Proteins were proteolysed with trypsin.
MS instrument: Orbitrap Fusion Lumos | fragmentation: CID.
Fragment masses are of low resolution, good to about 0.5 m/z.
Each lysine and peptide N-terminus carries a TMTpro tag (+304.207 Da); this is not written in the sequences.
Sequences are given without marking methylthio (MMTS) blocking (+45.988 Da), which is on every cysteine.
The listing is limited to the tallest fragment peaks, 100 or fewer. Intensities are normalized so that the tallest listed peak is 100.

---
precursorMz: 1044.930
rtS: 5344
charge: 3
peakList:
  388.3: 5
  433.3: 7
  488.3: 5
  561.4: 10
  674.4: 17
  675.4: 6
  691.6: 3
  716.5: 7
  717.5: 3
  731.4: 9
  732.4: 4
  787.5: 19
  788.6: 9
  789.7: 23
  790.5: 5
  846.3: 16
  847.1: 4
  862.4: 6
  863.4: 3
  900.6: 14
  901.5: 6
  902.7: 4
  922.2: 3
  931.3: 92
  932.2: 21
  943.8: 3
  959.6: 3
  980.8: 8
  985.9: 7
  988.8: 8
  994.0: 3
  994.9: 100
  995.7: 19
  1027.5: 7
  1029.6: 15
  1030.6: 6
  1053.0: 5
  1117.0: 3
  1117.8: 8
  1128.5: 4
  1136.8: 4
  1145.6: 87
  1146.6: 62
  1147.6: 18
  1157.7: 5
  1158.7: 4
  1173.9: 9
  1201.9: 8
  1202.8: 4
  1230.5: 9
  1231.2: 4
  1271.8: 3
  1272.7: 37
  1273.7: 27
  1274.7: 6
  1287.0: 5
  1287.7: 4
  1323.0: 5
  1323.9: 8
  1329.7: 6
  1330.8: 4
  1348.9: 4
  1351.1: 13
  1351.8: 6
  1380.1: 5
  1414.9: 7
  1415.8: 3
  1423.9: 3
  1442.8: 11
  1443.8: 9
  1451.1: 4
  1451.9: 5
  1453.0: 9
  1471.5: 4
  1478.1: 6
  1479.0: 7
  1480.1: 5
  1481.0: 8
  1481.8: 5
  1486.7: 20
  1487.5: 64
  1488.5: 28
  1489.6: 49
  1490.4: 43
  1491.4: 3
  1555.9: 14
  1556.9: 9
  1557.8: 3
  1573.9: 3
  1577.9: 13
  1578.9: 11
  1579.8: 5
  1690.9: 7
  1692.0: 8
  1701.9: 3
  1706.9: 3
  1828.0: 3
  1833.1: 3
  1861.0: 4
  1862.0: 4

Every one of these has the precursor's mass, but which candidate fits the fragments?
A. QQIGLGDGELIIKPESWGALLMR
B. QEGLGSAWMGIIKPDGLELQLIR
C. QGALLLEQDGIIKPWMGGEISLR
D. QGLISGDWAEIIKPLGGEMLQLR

QGALLLEQDGIIKPWMGGEISLR, listed as C. Looking at matched b and y ions, we get 15 for A, 5 for B, 34 for C and 7 for D.

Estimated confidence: 99%
Fragment matches:
m/z 433.3: b1
m/z 488.3: y4
m/z 561.4: b3
m/z 674.4: y6 or b4
m/z 731.4: y7
m/z 732.4: y7 isotope
m/z 787.5: b5
m/z 788.6: b5 isotope
m/z 789.7: y11²⁺
m/z 846.3: y12²⁺
m/z 862.4: y8
m/z 863.4: y8 isotope
m/z 900.6: b6
m/z 901.5: b6 isotope
m/z 931.3: y14²⁺
m/z 988.8: y15²⁺
m/z 994.9: b13²⁺
m/z 1029.6: b7
m/z 1145.6: y10
m/z 1146.6: y10 isotope
m/z 1157.7: b8
m/z 1158.7: b8 isotope
m/z 1173.9: y18²⁺
m/z 1201.9: b16²⁺
m/z 1230.5: y19²⁺ or b17²⁺
m/z 1272.7: b9
m/z 1273.7: b9 isotope
m/z 1329.7: b10
m/z 1330.8: b10 isotope
m/z 1351.1: y22²⁺
m/z 1442.8: b11
m/z 1443.8: b11 isotope
m/z 1555.9: b12
m/z 1556.9: b12 isotope
m/z 1577.9: y11
m/z 1578.9: y11 isotope
m/z 1690.9: y12
m/z 1692.0: y12 isotope
m/z 1861.0: y14
m/z 1862.0: y14 isotope